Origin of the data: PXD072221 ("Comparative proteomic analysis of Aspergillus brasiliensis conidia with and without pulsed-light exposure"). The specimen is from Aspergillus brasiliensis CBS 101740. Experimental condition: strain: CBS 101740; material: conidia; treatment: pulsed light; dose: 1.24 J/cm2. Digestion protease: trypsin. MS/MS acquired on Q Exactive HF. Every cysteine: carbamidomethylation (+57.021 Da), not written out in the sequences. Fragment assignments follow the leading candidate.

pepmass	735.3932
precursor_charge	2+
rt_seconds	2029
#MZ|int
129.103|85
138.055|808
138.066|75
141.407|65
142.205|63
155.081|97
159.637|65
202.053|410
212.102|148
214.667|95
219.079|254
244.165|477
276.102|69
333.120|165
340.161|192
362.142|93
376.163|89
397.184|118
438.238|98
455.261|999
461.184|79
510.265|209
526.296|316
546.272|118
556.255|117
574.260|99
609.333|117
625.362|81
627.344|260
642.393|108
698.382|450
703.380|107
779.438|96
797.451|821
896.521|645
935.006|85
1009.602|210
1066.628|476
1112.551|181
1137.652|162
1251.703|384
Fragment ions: 244.165 y2, 455.261 y4, 526.296 y5, 627.344 y6, 698.382 y7, 797.451 y8, 896.521 y9, 1009.602 y10, 1066.628 y11, 1137.652 y12, 1251.703 y14, 219.079 b2, 276.102 b3, 333.120 b4, 461.184 b6, 574.260 b7, 129.103 y1-H2O, 438.238 y4-NH3, 609.333 y6-H2O, 779.438 y8-H2O, 155.081 b2-CH4SO, 212.102 b3-CH4SO, 340.161 b5-CH4SO, 397.184 b6-CH4SO, 510.265 b7-CH4SO, 556.255 b7-H2O, 546.272 a7
Peptide: AM[Oxidation]GGAGLVVATAPNPK - confident, 99%
Intensity explained: 76%
Backbone bonds with an ion: 12 of 15
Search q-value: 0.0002
Protein match: Enoyl reductase (ER) domain-containing protein (ASPBRDRAFT_131303, A0A1L9UD52)
Protein positions: 230-245
Organism: Aspergillus brasiliensis